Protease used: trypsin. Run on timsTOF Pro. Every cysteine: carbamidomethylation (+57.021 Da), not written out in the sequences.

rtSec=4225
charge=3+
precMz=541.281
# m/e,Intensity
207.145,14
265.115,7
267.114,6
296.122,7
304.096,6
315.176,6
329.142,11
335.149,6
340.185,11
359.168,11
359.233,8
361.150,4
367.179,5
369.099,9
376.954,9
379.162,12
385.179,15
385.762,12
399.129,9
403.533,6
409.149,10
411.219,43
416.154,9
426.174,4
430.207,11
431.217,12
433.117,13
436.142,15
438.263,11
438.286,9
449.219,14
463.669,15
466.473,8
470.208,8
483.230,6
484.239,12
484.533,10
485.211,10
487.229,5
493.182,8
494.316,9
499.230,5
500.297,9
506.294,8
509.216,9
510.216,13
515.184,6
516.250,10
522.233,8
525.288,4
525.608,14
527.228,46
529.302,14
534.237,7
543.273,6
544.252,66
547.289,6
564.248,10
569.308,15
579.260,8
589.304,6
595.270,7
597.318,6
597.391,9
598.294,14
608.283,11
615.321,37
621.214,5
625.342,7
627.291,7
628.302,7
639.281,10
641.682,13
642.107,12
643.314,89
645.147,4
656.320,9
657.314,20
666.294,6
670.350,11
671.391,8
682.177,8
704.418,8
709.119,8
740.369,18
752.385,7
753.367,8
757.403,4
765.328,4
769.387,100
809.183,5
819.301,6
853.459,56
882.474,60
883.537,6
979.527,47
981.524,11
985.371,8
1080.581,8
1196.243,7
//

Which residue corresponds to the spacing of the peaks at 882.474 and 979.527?
It works out to 97.053, which fits proline (P) (residue mass 97.053).

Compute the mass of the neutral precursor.
1620.821 Da, found by subtracting 1.00728 from the m/z and multiplying the difference by 3.

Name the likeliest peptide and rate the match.
KWDNVPILNMYTK (confidence 0.99)

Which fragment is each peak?
265.115 int(YT); 315.176 b2; 329.142 int(DNV); 411.219 y3; 416.154 int(WDN); 430.207 b3; 522.233 int(LNMY); 527.228 b4-NH3; 544.252 b4; 569.308 int(PILNM); 597.318 b10-H2O(2+); 615.321 a5; 639.281 y5-NH3; 643.314 b5; 740.369 b6; 769.387 y6; 853.459 b7; 882.474 y7; 979.527 y8; 1080.581 b9

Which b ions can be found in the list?
b2, b3, b4, b5, b6, b7 and b9.